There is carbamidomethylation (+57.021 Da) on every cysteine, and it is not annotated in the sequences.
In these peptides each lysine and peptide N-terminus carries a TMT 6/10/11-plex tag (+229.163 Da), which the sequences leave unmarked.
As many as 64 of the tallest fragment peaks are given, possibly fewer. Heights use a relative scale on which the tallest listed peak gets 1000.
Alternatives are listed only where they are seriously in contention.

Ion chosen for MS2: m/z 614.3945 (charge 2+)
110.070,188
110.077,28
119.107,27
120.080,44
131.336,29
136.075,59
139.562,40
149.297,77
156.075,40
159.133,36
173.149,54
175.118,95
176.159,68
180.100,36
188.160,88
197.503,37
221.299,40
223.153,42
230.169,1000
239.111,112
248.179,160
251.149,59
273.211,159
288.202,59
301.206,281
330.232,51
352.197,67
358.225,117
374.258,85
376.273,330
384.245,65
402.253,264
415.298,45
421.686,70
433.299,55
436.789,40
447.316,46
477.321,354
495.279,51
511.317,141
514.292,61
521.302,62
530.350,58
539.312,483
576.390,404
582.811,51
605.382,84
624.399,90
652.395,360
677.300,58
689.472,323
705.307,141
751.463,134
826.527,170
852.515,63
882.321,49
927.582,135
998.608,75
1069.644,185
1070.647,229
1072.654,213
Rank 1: ATHLVTK - almost certain
Precursor error: -0.7 ppm
Backbone bonds with an ion: 6 of 6
Order not shown by the fragments: none
Annotation:
110.070,188 immonium H
110.077,28 ?
119.107,27 ?
120.080,44 ?
131.336,29 ?
136.075,59 ?
139.562,40 ?
149.297,77 ?
156.075,40 ?
159.133,36 ?
173.149,54 ?
175.118,95 ?
176.159,68 ?
180.100,36 ?
188.160,88 ?
197.503,37 ?
221.299,40 ?
223.153,42 HL-CO internal
230.169,1000 cleaved tag
239.111,112 TH internal
248.179,160 ?
251.149,59 HL internal
273.211,159 a1
288.202,59 ?
301.206,281 b1
330.232,51 ?
352.197,67 THL internal
358.225,117 ?
374.258,85 a2
376.273,330 y1
384.245,65 b2-H2O
402.253,264 b2
415.298,45 ?
421.686,70 ?
433.299,55 ?
436.789,40 ?
447.316,46 ?
477.321,354 y2
495.279,51 ?
511.317,141 a3
514.292,61 ?
521.302,62 b3-H2O
530.350,58 ?
539.312,483 b3
576.390,404 y3
582.811,51 ?
605.382,84 precursor-H2O++
624.399,90 a4
652.395,360 b4
677.300,58 ?
689.472,323 y4
705.307,141 ?
751.463,134 b5
826.527,170 y5
852.515,63 b6
882.321,49 ?
927.582,135 y6
998.608,75 ?
1069.644,185 ?
1070.647,229 ?
1072.654,213 ?

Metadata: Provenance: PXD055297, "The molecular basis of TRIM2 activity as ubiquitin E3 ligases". Organisms in this study: Homo sapiens and Mus musculus. Proteolysis: trypsin. MS/MS fragmentation: HCD.